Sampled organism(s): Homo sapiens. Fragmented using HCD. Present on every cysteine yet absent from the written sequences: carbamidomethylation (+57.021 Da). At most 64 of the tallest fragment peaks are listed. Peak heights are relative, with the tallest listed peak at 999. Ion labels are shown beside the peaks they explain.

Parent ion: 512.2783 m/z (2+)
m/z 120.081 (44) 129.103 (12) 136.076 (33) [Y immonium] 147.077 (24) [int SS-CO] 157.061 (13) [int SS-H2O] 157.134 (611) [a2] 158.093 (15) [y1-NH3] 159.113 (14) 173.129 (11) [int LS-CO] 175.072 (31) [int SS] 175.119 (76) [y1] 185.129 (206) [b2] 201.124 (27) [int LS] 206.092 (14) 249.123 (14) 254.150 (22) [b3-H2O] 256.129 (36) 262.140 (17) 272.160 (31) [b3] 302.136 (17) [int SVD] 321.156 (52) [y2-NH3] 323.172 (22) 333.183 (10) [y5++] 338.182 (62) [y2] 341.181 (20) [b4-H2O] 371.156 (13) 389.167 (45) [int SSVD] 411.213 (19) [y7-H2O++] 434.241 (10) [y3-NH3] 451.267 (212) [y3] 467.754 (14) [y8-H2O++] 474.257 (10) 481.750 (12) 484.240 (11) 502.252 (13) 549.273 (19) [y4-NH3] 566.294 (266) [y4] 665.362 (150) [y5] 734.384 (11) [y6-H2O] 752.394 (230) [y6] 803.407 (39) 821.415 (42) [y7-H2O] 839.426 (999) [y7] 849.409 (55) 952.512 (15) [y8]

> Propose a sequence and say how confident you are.
ALSSVDIYR, confident, 99%